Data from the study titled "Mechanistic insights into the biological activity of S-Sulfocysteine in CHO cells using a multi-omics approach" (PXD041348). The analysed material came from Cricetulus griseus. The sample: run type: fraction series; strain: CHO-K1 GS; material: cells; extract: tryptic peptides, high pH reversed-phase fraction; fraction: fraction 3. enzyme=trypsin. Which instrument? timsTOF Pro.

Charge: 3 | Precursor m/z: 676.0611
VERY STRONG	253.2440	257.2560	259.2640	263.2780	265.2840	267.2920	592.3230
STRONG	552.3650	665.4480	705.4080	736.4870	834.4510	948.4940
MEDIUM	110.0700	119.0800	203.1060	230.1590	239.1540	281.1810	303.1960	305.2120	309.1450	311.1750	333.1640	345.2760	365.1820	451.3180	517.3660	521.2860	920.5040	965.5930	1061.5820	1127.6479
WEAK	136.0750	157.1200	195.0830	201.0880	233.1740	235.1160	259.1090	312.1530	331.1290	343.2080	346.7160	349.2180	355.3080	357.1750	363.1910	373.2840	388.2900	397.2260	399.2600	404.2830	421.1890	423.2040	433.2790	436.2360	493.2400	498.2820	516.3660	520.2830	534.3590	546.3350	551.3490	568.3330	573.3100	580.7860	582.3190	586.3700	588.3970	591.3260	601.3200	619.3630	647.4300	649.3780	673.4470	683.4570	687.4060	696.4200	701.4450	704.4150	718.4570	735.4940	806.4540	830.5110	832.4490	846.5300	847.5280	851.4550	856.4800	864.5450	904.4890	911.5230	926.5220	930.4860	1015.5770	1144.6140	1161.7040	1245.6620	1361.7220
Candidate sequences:
#1 (tmtpro)-SEALENITQALTK(tmtpro) [99%]
Modified residues: a TMTpro tag on the N-terminus and a TMTpro tag on K13
Elemental formula: C76[13C]14H154N18[15N]4O29
Monoisotopic mass: 2025.1603 Da
Error: +0.6 ppm
Explained intensity: 30%
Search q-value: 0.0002
Observed mass: 2025.161 Da
Order not fixed by the main ion series: S1-E2
Fragment ions:
* 451.3180 = y1
* 552.3650 = y2
* 665.4480 = y3
* 736.4870 = y4
* 864.5450 = y5
* 965.5930 = y6
* 521.2860 = b2
* 592.3230 = b3
* 705.4080 = b4
* 834.4510 = b5
* 948.4940 = b6
* 1061.5820 = b7
* 1361.7220 = b10
* 534.3590 = y2-H2O
* 846.5300 = y5-H2O
* 930.4860 = b6-H2O
* 1144.6140 = b8-H2O
* 806.4540 = a5
* 920.5040 = a6
* 357.1750 = internal-LEN
* 305.2120 = whole tag